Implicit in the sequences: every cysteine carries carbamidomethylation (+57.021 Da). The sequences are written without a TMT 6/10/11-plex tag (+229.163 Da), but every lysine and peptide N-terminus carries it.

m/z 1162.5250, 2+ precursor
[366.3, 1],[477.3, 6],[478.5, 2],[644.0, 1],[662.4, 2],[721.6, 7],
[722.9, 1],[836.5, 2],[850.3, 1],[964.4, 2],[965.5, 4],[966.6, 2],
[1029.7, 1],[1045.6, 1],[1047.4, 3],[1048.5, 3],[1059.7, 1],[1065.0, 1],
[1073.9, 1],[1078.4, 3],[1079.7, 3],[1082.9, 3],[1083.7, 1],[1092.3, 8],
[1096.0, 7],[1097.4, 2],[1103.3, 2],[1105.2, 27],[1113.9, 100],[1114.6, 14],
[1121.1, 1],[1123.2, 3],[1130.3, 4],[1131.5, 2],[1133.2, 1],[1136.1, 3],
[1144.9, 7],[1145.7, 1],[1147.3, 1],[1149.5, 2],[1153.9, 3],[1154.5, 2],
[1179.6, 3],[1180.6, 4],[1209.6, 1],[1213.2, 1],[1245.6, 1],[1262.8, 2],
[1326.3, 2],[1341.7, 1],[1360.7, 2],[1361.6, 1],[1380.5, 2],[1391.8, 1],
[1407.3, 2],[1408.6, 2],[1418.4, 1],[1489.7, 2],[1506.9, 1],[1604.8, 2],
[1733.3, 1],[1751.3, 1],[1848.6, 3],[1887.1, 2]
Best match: ESSESTNT(ph)TIEDEDTK (strong)
Elemental formula: C85[13C]8H153N20[15N]2O44P | Calculated mass: 2323.0358 Da | Precursor error: -0.1 ppm | Share of listed intensity explained: 48%
What each peak is: y2 477.3, y2 M+1 478.5, y4 721.6, y5 836.5, b7 964.4, y6 965.5, y6 M+1 966.6, b8-H3PO4 1047.4, y7 1078.4, precursor-H3PO4(2+) 1113.9, y8 1179.6, y9-H3PO4 1262.8

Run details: Sampled organism(s): Mus musculus. Conditions of this sample: material: striatum; treatment: L-DOPA; extract: phosphopeptide enrichment (Fe-NTA). Digestion protease: trypsin. Precursors were fragmented using CID; instrument: Orbitrap Fusion. The fragment scans are low resolution (about ±0.5 m/z).